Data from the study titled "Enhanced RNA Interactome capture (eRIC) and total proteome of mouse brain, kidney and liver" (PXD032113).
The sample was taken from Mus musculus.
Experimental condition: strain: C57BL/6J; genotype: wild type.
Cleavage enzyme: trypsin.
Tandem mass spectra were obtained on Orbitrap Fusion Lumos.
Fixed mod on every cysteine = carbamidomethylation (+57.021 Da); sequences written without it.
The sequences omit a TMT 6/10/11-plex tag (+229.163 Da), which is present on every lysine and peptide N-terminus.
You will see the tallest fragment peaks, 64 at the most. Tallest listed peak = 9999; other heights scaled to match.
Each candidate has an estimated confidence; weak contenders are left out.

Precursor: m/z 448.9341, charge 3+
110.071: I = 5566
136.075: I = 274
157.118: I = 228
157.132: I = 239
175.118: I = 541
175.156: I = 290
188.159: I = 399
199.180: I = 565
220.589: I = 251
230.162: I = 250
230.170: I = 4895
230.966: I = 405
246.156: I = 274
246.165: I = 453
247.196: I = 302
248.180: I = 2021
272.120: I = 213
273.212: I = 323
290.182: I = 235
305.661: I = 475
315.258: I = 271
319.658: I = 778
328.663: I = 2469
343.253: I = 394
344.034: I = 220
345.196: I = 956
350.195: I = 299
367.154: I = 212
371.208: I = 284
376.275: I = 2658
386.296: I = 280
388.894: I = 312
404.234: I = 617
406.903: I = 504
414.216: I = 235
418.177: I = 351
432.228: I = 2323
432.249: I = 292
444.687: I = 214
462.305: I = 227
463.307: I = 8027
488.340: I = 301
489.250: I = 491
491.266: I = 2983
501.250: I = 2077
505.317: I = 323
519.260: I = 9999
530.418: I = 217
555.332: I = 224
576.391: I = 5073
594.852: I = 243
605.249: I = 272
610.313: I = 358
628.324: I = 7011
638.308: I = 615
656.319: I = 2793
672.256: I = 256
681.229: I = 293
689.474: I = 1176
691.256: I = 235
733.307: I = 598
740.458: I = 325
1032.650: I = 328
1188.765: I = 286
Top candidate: DSSHLISK
Match confidence: 0.99
PTMs: only the fixed ones
Precursor mass error: -0.7 ppm
Bond coverage: 7 of 7
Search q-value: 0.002
Fragment assignments:
376.275: y1 +K
463.307: y2 +S
576.391: y3 +I
689.474: y4 +L
345.196: b1 +D
432.228: b2 +S
519.260: b3 +S
656.319: b4 +H
328.663: b4++
414.216: b2-H2O
501.250: b3-H2O
638.308: b4-H2O
319.658: b4-H2O++
404.234: a2
491.266: a3
628.324: a4
110.071: H immonium
230.170: cleaved tag